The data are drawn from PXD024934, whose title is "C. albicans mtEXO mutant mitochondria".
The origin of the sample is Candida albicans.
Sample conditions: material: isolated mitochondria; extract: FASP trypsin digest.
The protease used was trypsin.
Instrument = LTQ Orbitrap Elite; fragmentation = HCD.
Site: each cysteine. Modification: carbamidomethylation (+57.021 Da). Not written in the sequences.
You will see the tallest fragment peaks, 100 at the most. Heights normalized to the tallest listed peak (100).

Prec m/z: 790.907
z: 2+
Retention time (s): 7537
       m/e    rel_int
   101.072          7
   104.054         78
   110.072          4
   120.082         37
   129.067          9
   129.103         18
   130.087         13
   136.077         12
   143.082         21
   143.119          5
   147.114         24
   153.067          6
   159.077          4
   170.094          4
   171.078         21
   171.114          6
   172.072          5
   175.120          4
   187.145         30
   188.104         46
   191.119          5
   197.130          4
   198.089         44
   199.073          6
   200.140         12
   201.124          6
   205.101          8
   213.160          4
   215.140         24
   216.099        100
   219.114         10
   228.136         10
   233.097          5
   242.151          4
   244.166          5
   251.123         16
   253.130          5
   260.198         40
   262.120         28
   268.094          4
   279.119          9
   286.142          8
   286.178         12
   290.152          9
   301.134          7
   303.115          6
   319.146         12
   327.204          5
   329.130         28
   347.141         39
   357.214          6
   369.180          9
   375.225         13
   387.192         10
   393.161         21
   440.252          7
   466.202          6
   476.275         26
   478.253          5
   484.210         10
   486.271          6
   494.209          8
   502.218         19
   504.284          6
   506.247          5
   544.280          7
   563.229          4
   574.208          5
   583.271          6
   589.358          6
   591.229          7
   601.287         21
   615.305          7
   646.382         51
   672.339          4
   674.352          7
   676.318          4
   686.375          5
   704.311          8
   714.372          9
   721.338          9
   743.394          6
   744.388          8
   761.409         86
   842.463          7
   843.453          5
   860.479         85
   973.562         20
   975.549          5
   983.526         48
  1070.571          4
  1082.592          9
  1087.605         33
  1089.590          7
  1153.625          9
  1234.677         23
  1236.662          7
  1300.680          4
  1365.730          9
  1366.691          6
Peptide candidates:
  NTMFNIVN[+0.9840]GLTDIK	99%
Mods: deamidation on N8; Chemical formula: C69H113N17O23S; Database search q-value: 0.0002; Protein match: Uncharacterized protein (CAALFM_C104600CA, A0A1D8PDC7); Position in protein: 318-331; Species: Candida albicans; Residues the ladder does not order: N1-T2
Fragment ions: immonium M = 104.05, immonium F = 120.08, y1-H2O = 129.10, y1-NH3 = 130.09, internal GL-CO = 143.12, y1 = 147.11, internal GL = 171.11, internal LT-CO = 187.15, a2 = 188.10, internal LT-H2O = 197.13, b2-H2O = 198.09, b2-NH3 = 199.07, internal NI-CO = 200.14, internal TM-CO = 205.10, internal IV = 213.16, internal LT = 215.14, b2 = 216.10, internal NI = 228.14, internal TM = 233.10, internal MF-CO = 251.12, y2 = 260.20, internal FN = 262.12, internal MF = 279.12, internal N[+0.9840]GL = 286.14, a3 = 319.15, internal NIV = 327.20, b3-H2O = 329.13, b3 = 347.14, y3-H2O = 357.21, y3 = 375.23, internal N[+0.9840]GLT = 387.19, internal MFN = 393.16, y4 = 476.28, b4 = 494.21, internal MFNI = 506.25, y5 = 589.36, b5-NH3 = 591.23, y6 = 646.38, y12-H2O²⁺ = 674.35, b6-NH3 = 704.31, b6 = 721.34, y7-H2O = 743.39, y7-NH3 = 744.39, y7 = 761.41, y8-H2O = 842.46, y8-NH3 = 843.45, y8 = 860.48, y9 = 973.56, y10-NH3 = 1070.57, y10 = 1087.61, y11 = 1234.68